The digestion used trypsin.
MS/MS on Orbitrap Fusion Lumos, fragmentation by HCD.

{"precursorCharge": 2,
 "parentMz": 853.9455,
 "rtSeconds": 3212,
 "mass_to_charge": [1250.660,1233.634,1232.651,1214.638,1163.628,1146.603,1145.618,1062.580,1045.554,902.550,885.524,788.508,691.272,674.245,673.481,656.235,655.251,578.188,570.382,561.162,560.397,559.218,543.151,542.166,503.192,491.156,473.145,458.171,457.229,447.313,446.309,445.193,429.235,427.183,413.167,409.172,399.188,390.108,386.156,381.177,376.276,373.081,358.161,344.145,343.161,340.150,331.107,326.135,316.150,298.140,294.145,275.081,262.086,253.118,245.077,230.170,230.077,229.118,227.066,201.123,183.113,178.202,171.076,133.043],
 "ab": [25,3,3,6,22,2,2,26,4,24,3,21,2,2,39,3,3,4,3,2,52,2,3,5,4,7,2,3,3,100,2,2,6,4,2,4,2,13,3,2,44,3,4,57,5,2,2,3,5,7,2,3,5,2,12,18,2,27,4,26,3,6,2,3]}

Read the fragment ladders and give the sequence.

Precursor m/z 853.9455 at 2+ works out to 1705.876 Da neutral mass.

y series read C-terminus first; origin at water plus a proton (19.018):
y1 376.276: +357.258 = K(+229.16)
y2 447.313: +71.037 = A
y3 560.397: +113.084 = L/I
y4 673.481: +113.084 = L/I
y5 788.508: +115.027 = D
y6 902.550: +114.042 = N
y7 1062.580: +160.030 = C(+57.02)
y8 1163.628: +101.048 = T
y9 1250.660: +87.032 = S
Mass difference, last y ion to MH+: 456.22 = an unread stretch

Take a proton (1.007) as the start and read the b series from the N-terminus:
b2 229.118: +228.111 = a gap that may be D + L/I, or E + V, or M + P (this step gives no order)
b3 344.145: +115.027 = D
b4 457.229: +113.084 = L/I

Partial sequence: [228.111 Da]DLSTC(+57.02)NDLLAK(+229.16). L is written for L/I.

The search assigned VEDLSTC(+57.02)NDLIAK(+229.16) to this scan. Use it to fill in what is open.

228.111: VE, 228.111 by calculation
Whole peptide: calculated 1705.876 Da, measured 1705.876.

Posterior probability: 99%
Labelled peaks:
- 376.276: y(1)
- 447.313: y(2)
- 560.397: y(3)
- 673.481: y(4)
- 788.508: y(5)
- 902.550: y(6)
- 1062.580: y(7)
- 1163.628: y(8)
- 1250.660: y(9)
- 229.118: b(2)
- 344.145: b(3)
- 457.229: b(4)
- 885.524: y(6)-NH3
- 1045.554: y(7)-NH3
- 1145.618: y(8)-H2O
- 1146.603: y(8)-NH3
- 1232.651: y(9)-H2O
- 1233.634: y(9)-NH3
- 326.135: b(3)-H2O
- 201.123: a(2)
- 316.150: a(3)
- 429.235: a(4)
- 227.066: internal ED-H2O
- 230.077: internal ND
- 245.077: internal ED
- 262.086: internal TC(+57.02)
- 275.081: internal C(+57.02)N
- 340.150: internal EDL-H2O
- 343.161: internal NDL
- 358.161: internal EDL
- 390.108: internal C(+57.02)ND
- 445.193: internal EDLS
- 491.156: internal TC(+57.02)ND
- 503.192: internal C(+57.02)NDL
- 133.043: imm C(cam)
- 230.170: tag ion